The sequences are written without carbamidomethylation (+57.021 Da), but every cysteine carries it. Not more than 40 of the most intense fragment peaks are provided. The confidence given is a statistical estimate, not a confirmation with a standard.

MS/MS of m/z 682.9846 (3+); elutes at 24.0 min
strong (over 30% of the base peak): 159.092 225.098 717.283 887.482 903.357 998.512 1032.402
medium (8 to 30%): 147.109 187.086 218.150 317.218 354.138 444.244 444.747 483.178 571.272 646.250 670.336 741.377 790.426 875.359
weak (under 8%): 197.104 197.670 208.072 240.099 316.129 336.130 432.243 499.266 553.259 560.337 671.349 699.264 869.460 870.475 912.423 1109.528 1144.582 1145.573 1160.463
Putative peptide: SHEEYAWEQPTEKDVAK (almost certain)
Modified residues: none
Formula: C90H131N23O32
Calculated mass: 2045.9330 Da
Error: -0.5 ppm
Intensity explained: 84%
Backbone bonds with an ion: 13 of 16
Protein's organism: Sordaria macrospora
Order not shown by the fragments: S1-H2, T11-E12, A16-K17
Fragment matches: {"imm. W": 159.092, "a2": 197.104, "y2": 218.150, "b2": 225.098, "int(WE)": 316.129, "y3": 317.218, "b3-H2O": 336.130, "b3": 354.138, "y4": 432.243, "y8²⁺": 444.244, "b4": 483.178, "y9-H2O²⁺": 499.266, "y5": 560.337, "int(PTEKD)": 571.272, "b5": 646.250, "int(PTEKDV)": 670.336, "b6-H2O": 699.264, "b6": 717.283, "y7": 790.426, "y8-H2O": 869.460, "y8": 887.482, "b7": 903.357, "y9-NH3": 998.512, "b8": 1032.402, "y10": 1144.582, "b9": 1160.463}

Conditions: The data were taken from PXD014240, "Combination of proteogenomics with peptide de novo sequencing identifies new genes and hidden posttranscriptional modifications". This one is from Sordaria macrospora. The sample: strain: R19027 (wild type); genotype: wild type; genome: PRJNA391581; material: mycelium; time: 7 days; medium: BMM liquid medium; method: trypsin digestion, pH 8. The enzyme used for digestion was trypsin.